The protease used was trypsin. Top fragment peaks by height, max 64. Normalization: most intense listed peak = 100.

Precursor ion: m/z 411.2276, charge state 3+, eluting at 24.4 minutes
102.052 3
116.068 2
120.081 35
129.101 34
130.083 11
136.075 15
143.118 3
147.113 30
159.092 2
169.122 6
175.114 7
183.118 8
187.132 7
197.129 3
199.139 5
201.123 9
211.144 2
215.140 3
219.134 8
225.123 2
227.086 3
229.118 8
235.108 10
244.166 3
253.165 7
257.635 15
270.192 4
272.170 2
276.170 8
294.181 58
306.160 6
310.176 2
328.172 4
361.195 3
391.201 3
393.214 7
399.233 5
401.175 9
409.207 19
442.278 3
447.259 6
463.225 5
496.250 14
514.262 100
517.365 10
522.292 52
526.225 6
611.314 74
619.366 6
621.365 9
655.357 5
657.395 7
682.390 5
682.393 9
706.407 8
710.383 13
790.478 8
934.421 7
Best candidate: IREDPVLDFK, probability 99%
Chemical formula: C56H90N14O17
Precursor error: +0.1 ppm
Precursor neutral mass: 1230.661 Da
Fragment ions: 514.262: b4, 611.314: b5, 294.181: y2, 522.292: y4, 120.081: imm(F), 129.101: y1-H2O, 147.113: y1, 409.207: y3, 257.635: b4^2+, 496.250: b4-H2O, 710.383: b6, 621.365: y5, 201.123: internal LD-CO, 401.175: internal RED, 229.118: internal LD, 276.170: y2-H2O, 253.165: b2-NH3, 306.160: b5^2+, 682.390: a6, 399.233: b3, 270.192: b2, 391.201: y3-H2O, 197.129: internal PV